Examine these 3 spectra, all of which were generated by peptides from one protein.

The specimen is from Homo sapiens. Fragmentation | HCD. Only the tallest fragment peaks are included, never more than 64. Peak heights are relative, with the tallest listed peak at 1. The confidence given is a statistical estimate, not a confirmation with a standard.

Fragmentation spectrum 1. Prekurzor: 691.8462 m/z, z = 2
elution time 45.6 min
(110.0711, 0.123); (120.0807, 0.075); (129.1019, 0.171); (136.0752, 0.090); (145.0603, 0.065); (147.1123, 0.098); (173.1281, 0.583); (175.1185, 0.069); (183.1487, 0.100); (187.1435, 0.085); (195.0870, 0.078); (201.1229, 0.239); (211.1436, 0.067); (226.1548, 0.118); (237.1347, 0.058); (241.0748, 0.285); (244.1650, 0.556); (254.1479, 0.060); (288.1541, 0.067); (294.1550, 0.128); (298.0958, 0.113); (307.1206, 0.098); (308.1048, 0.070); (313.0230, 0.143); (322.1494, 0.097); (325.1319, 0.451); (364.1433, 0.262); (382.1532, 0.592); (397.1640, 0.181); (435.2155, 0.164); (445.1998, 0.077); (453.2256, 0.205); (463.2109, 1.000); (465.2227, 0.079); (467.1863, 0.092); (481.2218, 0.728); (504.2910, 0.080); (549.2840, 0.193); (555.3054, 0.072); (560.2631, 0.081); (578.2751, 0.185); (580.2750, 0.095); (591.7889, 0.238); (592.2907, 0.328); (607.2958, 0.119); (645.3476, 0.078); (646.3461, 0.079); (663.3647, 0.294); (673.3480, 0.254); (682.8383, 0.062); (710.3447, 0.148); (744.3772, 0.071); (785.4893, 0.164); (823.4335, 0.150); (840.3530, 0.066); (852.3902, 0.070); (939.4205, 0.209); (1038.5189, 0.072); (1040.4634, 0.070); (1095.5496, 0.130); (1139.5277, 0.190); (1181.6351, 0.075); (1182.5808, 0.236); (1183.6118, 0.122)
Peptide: SLSGSQIDDHVPK 99%
Fragment matches:
173.1281: a2
244.1650: y2
592.2907: y11++ iso1
673.3480: b7
201.1229: b2
591.7889: y11++
1182.5808: y11
1139.5277: b11
129.1019: y1-H2O
823.4335: y7
710.3447: y6
1095.5496: y10
110.0711: imm. H
226.1548: y2-H2O
147.1123: y1
467.1863: int DDHV
560.2631: b6
1038.5189: y9
1040.4634: b10
288.1541: b3
682.8383: prec-H2O++

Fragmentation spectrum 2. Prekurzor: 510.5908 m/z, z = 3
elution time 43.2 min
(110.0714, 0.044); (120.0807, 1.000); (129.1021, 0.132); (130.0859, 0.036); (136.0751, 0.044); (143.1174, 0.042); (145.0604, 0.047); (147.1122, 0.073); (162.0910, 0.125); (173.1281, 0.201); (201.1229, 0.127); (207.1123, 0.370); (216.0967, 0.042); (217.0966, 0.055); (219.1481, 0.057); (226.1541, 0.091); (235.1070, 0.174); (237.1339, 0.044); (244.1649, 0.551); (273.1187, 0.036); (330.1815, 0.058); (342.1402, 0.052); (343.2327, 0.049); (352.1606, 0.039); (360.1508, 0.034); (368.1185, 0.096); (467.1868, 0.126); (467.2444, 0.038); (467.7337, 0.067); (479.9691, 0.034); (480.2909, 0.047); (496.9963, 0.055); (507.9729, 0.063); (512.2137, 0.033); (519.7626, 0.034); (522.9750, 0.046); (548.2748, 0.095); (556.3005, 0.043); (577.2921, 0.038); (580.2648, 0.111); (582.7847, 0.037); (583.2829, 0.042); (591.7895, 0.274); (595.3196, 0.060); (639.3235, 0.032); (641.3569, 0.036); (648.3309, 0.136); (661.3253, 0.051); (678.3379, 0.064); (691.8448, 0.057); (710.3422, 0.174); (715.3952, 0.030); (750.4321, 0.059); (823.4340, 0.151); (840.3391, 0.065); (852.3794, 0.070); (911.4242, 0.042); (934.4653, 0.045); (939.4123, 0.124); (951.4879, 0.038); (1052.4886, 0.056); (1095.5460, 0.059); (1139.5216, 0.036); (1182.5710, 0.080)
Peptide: FSLSGSQIDDHVPK 99%
Fragment matches:
120.0807: imm. F
244.1649: y2
207.1123: a2
591.7895: y11++
173.1281: int SL-CO
710.3422: y6
235.1070: b2
823.4340: y7
648.3309: y12++
129.1021: y1-H2O
201.1229: int SL
467.1868: int DDHV
368.1185: int DDH
548.2748: y10++
226.1541: y2-H2O
1182.5710: y11
147.1122: y1
467.7337: y8-NH3++
595.3196: y5
1095.5460: y10
330.1815: b3-H2O
691.8448: y13++
217.0966: b2-H2O
343.2327: y3
145.0604: int SG
480.2909: y4
934.4653: y8-NH3
237.1339: int HV
110.0714: imm. H
583.2829: y11-H2O++ iso1
216.0967: int SQ
352.1606: int DHV
467.2444: y8-H2O++
951.4879: y8
582.7847: y11-H2O++
273.1187: int GSQ
130.0859: y1-NH3
519.7626: y9++
360.1508: int SGSQ
639.3235: y12-H2O++

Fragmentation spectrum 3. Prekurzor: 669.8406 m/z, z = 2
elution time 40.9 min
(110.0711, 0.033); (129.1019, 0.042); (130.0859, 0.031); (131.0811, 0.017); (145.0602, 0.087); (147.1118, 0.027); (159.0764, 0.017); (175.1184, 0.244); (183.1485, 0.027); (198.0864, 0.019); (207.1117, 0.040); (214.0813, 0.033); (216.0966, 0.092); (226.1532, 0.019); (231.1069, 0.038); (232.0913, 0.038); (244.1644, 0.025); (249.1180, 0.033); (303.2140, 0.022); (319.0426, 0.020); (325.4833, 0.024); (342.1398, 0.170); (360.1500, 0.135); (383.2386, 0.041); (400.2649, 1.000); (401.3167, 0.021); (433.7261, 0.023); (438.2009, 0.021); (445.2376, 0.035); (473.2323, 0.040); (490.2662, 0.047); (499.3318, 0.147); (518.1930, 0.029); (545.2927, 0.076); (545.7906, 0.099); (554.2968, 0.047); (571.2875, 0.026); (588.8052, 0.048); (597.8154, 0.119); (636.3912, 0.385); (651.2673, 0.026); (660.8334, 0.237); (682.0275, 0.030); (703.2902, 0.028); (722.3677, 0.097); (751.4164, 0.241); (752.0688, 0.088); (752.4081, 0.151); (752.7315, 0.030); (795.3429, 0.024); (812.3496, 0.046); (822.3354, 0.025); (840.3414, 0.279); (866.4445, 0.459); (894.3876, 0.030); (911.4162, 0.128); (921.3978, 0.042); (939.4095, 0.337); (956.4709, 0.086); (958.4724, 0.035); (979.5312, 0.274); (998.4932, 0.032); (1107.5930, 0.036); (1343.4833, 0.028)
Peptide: SGSQIDDHVPKR 99%
Fragment matches:
400.2649: y3
866.4445: y7
636.3912: y5
939.4095: b9
840.3414: b8
979.5312: y8
175.1184: y1
751.4164: y6
660.8334: prec-H2O++
342.1398: b4-H2O
499.3318: y4
360.1500: b4
911.4162: a9
597.8154: y10++
545.7906: y9-NH3++
216.0966: int SQ
145.0602: b2
545.2927: y9-H2O++
588.8052: y10-H2O++
554.2968: y9++
490.2662: y8++
812.3496: a8
921.3978: b9-H2O
383.2386: y3-NH3
473.2323: b5
232.0913: b3
1107.5930: y9
445.2376: a5
110.0711: imm. H
214.0813: b3-H2O
703.2902: b7
822.3354: b8-H2O
433.7261: y7++
303.2140: y2
226.1532: int PK
198.0864: int SQ-H2O

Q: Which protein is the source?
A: Dihydropyrimidinase-related protein 5 (DPYSL5, Q9BPU6).

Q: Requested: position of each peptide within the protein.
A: FSLSGSQIDDHVPK (533-546), SLSGSQIDDHVPK (534-546), SGSQIDDHVPKR (536-547).

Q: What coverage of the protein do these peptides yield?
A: 15 of 564 residues (3%).